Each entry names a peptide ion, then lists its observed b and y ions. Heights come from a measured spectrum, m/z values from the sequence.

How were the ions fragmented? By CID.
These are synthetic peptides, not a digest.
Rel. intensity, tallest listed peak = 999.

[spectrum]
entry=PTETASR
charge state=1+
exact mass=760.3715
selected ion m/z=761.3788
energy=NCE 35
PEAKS
[328.150, 120](b3) [333.188, 60](y3) [429.198, 120](b4) [434.236, 999](y4) [500.235, 140](b5) [563.278, 80](y5) [587.267, 100](b6) [664.326, 40](y6)

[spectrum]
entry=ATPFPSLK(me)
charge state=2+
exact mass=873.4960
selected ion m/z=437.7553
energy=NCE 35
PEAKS
[173.092, 60](b2) [351.713, 999](y6 2+) [458.297, 10](y4) [702.419, 200](y6)

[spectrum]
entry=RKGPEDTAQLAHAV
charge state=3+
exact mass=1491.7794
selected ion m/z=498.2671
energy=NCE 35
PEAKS
[189.123, 83](y2) [199.113, 83](y4 2+) [284.664, 111](b5 2+) [285.203, 194](b2) [319.685, 139](y6 2+) [326.182, 305](y3) [342.225, 777](b3) [355.203, 55](y7 2+) [392.701, 194](b7 2+) [397.219, 527](y4)
[405.727, 361](y8 2+) [428.220, 555](b8 2+) [439.278, 194](b4) [463.241, 166](y9 2+) [492.249, 527](b9 2+) [510.303, 444](y5) [527.762, 111](y10 2+) [548.791, 500](b10 2+) [568.320, 194](b5) [576.288, 166](y11 2+)
[584.309, 999](b11 2+) [604.799, 83](y12 2+) [638.362, 638](y6) [652.839, 832](b12 2+) [668.846, 83](y13 2+) [683.347, 277](b6) [688.357, 166](b13 2+) [709.399, 472](y7) [784.395, 55](b7) [810.447, 250](y8)
[855.432, 83](b8) [925.474, 55](y9)

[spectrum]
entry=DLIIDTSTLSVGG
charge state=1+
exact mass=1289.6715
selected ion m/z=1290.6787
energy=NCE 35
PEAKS
[570.313, 20](b5) [620.325, 40](y7) [671.361, 60](b6) [721.373, 20](y8) [758.393, 40](b7) [836.400, 20](y9) [859.441, 140](b8) [972.525, 799](b9) [1059.557, 360](b10) [1062.568, 40](y11)
[1158.625, 360](b11) [1175.652, 20](y12) [1215.647, 999](b12)

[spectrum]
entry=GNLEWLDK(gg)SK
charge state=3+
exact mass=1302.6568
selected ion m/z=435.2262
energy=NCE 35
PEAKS
[147.113, 20](y1) [172.072, 240](b2) [234.145, 100](y2) [238.645, 50](y3 2+) [285.156, 150](b3) [296.158, 250](y4 2+) [352.701, 230](y5 2+) [414.198, 130](b4) [445.740, 829](y6 2+) [476.283, 120](y3)
[510.261, 400](y7 2+) [535.767, 20](b8 2+) [566.803, 999](y8 2+) [579.283, 40](b9 2+) [591.310, 370](y4) [600.278, 70](b5) [623.825, 30](y9 2+) [704.394, 50](y5) [713.362, 30](b6) [890.473, 40](y6)